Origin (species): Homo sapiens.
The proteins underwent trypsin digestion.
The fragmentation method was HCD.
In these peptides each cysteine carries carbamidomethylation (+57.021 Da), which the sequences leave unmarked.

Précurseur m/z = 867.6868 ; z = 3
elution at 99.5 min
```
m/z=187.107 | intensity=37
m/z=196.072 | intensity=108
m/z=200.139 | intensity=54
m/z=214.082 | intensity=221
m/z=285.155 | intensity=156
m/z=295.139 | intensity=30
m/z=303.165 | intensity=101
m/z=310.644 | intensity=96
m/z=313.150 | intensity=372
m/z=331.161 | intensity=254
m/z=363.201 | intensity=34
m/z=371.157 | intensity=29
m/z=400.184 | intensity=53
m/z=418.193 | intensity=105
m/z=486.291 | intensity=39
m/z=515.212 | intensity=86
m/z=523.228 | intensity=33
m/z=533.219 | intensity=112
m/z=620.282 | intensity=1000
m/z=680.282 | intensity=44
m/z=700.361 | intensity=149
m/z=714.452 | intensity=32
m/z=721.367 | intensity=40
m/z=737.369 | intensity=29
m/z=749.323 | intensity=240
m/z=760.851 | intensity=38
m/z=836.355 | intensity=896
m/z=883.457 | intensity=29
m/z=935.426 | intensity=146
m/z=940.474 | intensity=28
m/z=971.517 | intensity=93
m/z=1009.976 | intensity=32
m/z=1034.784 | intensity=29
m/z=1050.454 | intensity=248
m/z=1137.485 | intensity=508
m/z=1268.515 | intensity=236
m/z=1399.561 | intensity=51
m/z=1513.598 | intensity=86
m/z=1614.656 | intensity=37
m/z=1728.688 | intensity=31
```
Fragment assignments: 187.107 is int. SV, 214.082 is b2-H2O, 303.165 is a3, 310.644 is y5++, 313.150 is b3-H2O, 331.161 is b3, 363.201 is y3, 400.184 is b4-H2O, 418.193 is b4, 515.212 is b5-H2O, 523.228 is y4, 533.219 is b5, 620.282 is y5, 680.282 is b6, 749.323 is y6, 836.355 is y7, 935.426 is y8, 1050.454 is y9, 1137.485 is y10, 1268.515 is y11, 1399.561 is y12, 1513.598 is y13, 1614.656 is y14
Likeliest peptide: (carb)-TSVSDFSGYTNMMSDVSEPCSTR
P(correct): 99%
Chemical formula: C104H161N29O43S3
Theoretical neutral mass: 2600.0465 Da
Source protein: Zinc finger protein 281 (ZNF281, Q9Y2X9)
Order not shown by the fragments: T1-V3, S7-Y9, S21-R23